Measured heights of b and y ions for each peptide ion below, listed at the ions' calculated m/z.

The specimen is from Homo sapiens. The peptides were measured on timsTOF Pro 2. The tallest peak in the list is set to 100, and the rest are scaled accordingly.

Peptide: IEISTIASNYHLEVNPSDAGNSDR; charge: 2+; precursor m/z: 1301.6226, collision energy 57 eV
619.279 67 y6
821.338 54 y8
1131.503 57 y11
1342.700 18 b12
1471.743 100 b13

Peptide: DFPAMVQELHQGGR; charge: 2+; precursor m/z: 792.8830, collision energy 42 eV
417.220 54 y4
431.193 81 b4
554.279 90 y5
562.233 44 b5
661.301 24 b6
667.363 49 y6
796.406 38 y7
918.403 32 b8
924.465 100 y8
1023.533 12 y9
1154.573 32 y10
1225.611 36 y11
1322.663 26 y12

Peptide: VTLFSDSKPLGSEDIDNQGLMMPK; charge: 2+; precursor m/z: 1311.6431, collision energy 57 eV
750.367 96 b7
804.411 85 y7
878.462 100 b8
975.515 98 b9
1146.565 41 y10
1261.592 66 y11
1589.806 46 b15

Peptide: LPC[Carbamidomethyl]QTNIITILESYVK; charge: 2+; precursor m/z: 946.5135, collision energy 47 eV
246.181 100 y2
371.175 44 b3
496.277 92 y4
625.319 53 y5
714.324 37 b6
738.403 27 y6
827.408 84 b7
851.487 52 y7
940.492 28 b8
952.535 25 y8
1065.619 44 y9
1178.703 39 y10
1393.794 45 y12